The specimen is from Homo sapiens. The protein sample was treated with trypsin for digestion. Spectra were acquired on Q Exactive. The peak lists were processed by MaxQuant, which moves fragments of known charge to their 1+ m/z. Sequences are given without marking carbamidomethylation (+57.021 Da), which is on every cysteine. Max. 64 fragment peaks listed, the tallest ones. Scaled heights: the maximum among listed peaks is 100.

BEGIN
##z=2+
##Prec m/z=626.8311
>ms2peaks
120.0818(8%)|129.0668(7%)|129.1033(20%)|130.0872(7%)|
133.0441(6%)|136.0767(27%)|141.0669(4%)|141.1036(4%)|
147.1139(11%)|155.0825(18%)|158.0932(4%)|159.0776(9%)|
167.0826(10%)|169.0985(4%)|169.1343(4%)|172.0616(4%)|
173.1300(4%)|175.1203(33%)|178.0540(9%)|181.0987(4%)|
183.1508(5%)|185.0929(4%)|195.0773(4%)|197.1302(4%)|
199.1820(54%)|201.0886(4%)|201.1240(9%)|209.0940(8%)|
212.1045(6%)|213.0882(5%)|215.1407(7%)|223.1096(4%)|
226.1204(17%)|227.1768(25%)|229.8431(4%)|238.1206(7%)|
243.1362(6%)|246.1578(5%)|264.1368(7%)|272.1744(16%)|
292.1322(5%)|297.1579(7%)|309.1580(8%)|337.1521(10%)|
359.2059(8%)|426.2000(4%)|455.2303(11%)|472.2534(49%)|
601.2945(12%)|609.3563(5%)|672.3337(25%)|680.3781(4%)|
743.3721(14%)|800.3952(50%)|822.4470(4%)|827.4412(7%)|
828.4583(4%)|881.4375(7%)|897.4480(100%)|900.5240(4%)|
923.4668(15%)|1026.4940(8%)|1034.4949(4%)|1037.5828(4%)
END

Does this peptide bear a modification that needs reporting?
None to report.

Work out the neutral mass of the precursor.
That works out to 1251.648 Da: (m/z − 1.00728) × 2.

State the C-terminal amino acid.
Arginine, symbol R.

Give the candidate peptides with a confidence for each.
LLEPGAAEPAER (99%)

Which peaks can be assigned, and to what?
175.1203 is y1+, 472.2534 is y4+, 601.2945 is y5+, 672.3337 is y6+, 743.3721 is y7+, 800.3952 is y8+, 897.4480 is y9+, 1026.4940 is y10+, 227.1768 is b2+, 158.0932 is y1-NH3+, 455.2303 is y4-NH3+, 199.1820 is a2+, 129.0668 is int(GA), 141.1036 is int(PA-CO), 155.0825 is int(PG), 169.0985 is int(PA), 201.0886 is int(AE), 215.1407 is int(LE-CO), 226.1204 is int(PGA), 243.1362 is int(LE), 297.1579 is int(PGAA), 426.2000 is int(PGAAE)